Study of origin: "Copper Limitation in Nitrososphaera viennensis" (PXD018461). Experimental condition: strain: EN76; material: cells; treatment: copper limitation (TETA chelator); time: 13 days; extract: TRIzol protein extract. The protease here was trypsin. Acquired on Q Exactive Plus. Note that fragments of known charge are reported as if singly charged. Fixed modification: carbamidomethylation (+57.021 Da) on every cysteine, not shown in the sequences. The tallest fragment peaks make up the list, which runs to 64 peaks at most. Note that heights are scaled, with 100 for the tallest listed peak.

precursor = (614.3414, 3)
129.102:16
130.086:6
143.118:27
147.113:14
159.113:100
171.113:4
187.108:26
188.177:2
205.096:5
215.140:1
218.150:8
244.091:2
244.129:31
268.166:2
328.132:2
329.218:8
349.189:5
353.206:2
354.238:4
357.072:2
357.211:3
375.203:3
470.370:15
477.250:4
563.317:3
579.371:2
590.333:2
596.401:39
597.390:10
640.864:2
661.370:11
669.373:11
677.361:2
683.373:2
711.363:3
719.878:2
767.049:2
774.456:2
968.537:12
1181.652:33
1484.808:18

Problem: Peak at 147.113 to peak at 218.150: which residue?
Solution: That is a gap of 71.037, so it matches alanine (A) (residue mass 71.037).

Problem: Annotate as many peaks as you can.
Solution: y1 +K = 147.113; y2 +A = 218.150; y3 +M = 349.189; y4 +Q = 477.250; y5 +I = 590.333; y6 +A = 661.370; y7 +L = 774.456; y9 +GH = 968.537; y12 +GGV = 1181.652; y13(2+) +V = 640.864; y14(2+) +G = 669.373; y15 +F = 1484.808; b2 +SV = 187.108; b3 +G = 244.129; b4 +I = 357.211; y1-18 = 129.102; y1-17 = 130.086; a2 = 159.113; a4 = 329.218; GI-28 internal = 143.118; GI internal = 171.113; FG internal = 205.096; GIFG internal = 375.203

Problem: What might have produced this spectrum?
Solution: SVGIFGVGGVGHLAIQMAK - secure

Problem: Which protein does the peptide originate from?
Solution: NAD-dependent alcohol dehydrogenase (adh5, A0A060HK18), residues 194 to 212.

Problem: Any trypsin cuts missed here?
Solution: It has none.

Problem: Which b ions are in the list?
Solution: b2, b3 and b4.

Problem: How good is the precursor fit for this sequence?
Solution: m/z (calc) = 614.3416; error = -0.3 ppm.